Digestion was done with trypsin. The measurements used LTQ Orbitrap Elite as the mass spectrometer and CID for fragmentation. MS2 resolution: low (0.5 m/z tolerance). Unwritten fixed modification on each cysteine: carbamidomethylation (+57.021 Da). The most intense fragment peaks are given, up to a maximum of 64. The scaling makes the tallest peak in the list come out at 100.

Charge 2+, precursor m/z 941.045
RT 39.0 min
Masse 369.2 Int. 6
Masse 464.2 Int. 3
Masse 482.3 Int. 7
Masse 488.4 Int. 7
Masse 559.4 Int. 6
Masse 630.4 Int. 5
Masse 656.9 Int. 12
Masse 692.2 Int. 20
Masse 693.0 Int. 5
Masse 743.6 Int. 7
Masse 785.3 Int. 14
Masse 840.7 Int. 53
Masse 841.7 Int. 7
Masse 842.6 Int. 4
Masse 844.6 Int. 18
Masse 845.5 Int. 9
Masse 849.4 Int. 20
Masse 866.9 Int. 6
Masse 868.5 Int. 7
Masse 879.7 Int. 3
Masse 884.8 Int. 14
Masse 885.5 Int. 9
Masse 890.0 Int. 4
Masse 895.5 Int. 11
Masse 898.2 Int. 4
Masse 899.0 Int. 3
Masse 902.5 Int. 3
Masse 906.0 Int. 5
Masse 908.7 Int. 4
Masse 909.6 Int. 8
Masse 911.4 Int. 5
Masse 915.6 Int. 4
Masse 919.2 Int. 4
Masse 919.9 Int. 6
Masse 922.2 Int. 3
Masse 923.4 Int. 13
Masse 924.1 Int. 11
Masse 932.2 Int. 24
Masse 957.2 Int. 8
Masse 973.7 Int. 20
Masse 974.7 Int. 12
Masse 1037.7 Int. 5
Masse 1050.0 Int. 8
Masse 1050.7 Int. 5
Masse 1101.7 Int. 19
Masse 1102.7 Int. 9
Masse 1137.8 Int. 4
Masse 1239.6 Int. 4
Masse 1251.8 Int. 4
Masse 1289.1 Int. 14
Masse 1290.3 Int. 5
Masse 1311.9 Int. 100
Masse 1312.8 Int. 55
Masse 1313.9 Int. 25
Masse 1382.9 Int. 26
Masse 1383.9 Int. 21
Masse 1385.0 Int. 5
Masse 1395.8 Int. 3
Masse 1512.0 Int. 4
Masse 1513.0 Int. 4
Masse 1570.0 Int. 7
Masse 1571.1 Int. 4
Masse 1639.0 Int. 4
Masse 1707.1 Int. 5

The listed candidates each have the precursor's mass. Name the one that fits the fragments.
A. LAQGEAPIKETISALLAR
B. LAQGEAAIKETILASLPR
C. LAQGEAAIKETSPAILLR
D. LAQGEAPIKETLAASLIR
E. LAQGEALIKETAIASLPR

(D)
Ion matches (b and y): 17 for A, 9 for B, 9 for C, 19 for D and 11 for E.

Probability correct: 0.99
Explained peaks:
488.4	y(4)
559.4	y(5) +A
630.4	y(6) +A
743.6	y(7) +L
844.6	y(8) +T
973.7	y(9) +E
1101.7	y(10) +K
1311.9	y(12) +PI
656.9	y(12)^2
1382.9	y(13) +A
692.2	y(13)^2
1512.0	y(14) +E
785.3	y(15)^2 +G
849.4	y(16)^2 +Q
884.8	y(17)^2 +A
908.7	b(9)
1037.7	b(10) +E
1251.8	b(12) +TL
1707.1	b(17)
482.3	b(5)-17
932.2	precursor-18^2
845.5	y(8) 13C
974.7	y(9) 13C
1102.7	y(10) 13C
1312.8	y(12) 13C
1383.9	y(13) 13C
1513.0	y(14) 13C